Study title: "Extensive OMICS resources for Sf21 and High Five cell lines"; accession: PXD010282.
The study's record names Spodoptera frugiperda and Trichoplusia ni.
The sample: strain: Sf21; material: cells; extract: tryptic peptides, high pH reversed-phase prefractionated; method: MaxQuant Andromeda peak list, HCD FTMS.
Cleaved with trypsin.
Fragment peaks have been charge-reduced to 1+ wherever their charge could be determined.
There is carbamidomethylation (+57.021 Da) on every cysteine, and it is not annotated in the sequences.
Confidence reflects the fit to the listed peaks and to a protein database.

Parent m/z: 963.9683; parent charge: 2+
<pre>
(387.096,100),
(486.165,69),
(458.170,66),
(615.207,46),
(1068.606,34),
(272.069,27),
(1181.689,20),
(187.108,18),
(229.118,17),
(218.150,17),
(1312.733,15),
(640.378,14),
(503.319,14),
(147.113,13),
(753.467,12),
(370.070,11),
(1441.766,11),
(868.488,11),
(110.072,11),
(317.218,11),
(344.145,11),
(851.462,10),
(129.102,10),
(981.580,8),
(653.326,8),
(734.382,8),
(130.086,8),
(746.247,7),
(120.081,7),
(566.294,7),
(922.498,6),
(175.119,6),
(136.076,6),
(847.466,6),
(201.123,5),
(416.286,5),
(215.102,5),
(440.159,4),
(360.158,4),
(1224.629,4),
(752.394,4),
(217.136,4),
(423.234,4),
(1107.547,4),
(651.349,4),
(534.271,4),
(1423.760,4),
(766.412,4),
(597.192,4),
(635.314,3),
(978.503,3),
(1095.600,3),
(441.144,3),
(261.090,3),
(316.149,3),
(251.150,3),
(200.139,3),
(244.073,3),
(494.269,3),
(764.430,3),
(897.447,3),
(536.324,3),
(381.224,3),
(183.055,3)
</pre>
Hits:
1) CQ[-17.0265]DVEMLSLDLHSVVAK (confidence 0.75)
2) something unlisted (confidence 0.25)
Precursor neutral mass: 1925.922 Da
Fragment ions:
<pre>
(387.096,100) [b3],
(486.165,69) [b4],
(458.170,66) [a4],
(615.207,46) [b5],
(1068.606,34) [y10],
(272.069,27) [b2],
(1181.689,20) [y11],
(187.108,18) [SV internal],
(229.118,17) [VE internal],
(218.150,17) [y2],
(1312.733,15) [y12],
(640.378,14) [y6],
(503.319,14) [y5],
(147.113,13) [y1],
(753.467,12) [y7],
(370.070,11) [b3-NH3],
(1441.766,11) [y13],
(868.488,11) [y8],
(110.072,11) [immonium H],
(317.218,11) [y3],
(344.145,11) [DVE internal],
(851.462,10) [y8-NH3],
(129.102,10) [y1-H2O],
(981.580,8) [y9],
(653.326,8) [n/a],
(734.382,8) [n/a],
(130.086,8) [y1-NH3],
(746.247,7) [b6],
(120.081,7) [n/a],
(566.294,7) [n/a],
(922.498,6) [n/a],
(175.119,6) [n/a],
(136.076,6) [n/a],
(847.466,6) [n/a],
(201.123,5) [y2-NH3],
(416.286,5) [y4],
(215.102,5) [DV internal],
(440.159,4) [n/a],
(360.158,4) [VEM internal],
(1224.629,4) [n/a],
(752.394,4) [n/a],
(217.136,4) [n/a],
(423.234,4) [HSVV internal],
(1107.547,4) [n/a],
(651.349,4) [n/a],
(534.271,4) [n/a],
(1423.760,4) [y13-H2O],
(766.412,4) [n/a],
(597.192,4) [b5-H2O],
(635.314,3) [n/a],
(978.503,3) [n/a],
(1095.600,3) [n/a],
(441.144,3) [n/a],
(261.090,3) [EM internal],
(316.149,3) [SLD internal],
(251.150,3) [LH internal],
(200.139,3) [y2-H2O],
(244.073,3) [a2],
(494.269,3) [n/a],
(764.430,3) [n/a],
(897.447,3) [n/a],
(536.324,3) [n/a],
(381.224,3) [n/a],
(183.055,3) [n/a]
</pre>